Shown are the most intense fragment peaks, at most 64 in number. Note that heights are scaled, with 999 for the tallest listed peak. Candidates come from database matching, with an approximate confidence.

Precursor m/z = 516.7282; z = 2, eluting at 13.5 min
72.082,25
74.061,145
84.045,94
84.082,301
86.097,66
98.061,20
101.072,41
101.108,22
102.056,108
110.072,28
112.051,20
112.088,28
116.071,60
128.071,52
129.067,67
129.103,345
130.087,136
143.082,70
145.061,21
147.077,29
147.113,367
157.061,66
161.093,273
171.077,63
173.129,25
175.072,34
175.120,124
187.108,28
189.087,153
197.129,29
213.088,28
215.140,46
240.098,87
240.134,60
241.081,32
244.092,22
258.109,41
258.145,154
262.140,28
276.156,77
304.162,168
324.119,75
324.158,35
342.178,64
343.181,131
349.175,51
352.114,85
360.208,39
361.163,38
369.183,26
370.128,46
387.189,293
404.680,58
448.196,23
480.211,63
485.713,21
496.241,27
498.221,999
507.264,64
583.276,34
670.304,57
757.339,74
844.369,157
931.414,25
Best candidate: TSSSSSFSDK
Estimated probability: 99%
Bond coverage: 9 of 9 | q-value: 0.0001 | Precursor neutral mass: 1031.442 Da
Peak assignments: 74.06 a1 | 84.08 K-NH3 immonium | 101.11 K immonium | 129.10 y1-H2O | 130.09 y1-NH3 | 147.11 y1 | 161.09 a2 | 171.08 b2-H2O | 189.09 b2 | 258.11 b3-H2O | 262.14 y2 | 349.18 y3 | 496.24 y4 | 583.28 y5 | 670.30 y6 | 757.34 y7 | 844.37 y8 | 931.41 y9

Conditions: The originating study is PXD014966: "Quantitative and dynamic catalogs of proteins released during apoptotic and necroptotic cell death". Taxonomy: Homo sapiens. Sample conditions: time: 7 h; method: label-free. The protease used was trypsin. These are HCD spectra.